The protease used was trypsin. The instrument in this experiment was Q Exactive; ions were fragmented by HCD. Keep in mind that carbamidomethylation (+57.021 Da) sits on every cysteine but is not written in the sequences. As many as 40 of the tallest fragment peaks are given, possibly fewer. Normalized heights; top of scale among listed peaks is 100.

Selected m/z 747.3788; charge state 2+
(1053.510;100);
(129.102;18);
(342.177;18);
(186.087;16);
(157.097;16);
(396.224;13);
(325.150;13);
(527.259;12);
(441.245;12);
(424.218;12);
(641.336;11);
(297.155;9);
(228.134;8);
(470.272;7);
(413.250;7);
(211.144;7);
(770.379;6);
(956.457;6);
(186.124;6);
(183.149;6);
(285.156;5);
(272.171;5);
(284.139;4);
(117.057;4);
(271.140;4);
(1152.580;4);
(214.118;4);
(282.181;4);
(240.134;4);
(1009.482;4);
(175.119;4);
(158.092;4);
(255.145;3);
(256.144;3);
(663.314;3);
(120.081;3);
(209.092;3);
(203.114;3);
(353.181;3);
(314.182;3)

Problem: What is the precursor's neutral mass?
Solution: Mass (neutral) 1492.743 Da, computed as (m/z − 1.00728) × 2.

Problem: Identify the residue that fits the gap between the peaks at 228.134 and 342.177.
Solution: Between the peaks lies a gap of 114.043, matching asparagine (N), for which the residue mass is 114.043.

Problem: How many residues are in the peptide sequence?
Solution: 14 residues.

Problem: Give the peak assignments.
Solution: 1053.510 y(9), 129.102 a(2), 342.177 b(4), 186.087 AN internal, 157.097 b(2), 325.150 b(4)-NH3, 527.259 y(9)^2, 441.245 b(5), 424.218 b(5)-NH3, 641.336 y(6), 228.134 b(3), 470.272 y(4), 413.250 a(5), 770.379 y(7), 956.457 y(8), 186.124 NV-CO internal, 285.156 VAN internal, 272.171 y(2), 284.139 PW internal, 1152.580 y(10), 214.118 NV internal, 175.119 y(1), 158.092 y(1)-NH3, 255.145 y(2)-NH3, 256.144 PW-CO internal, 314.182 a(4)

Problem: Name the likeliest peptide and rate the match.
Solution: GVANVPWEGNPTPR, probability 99%

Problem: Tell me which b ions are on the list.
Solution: b2, b3, b4 and b5.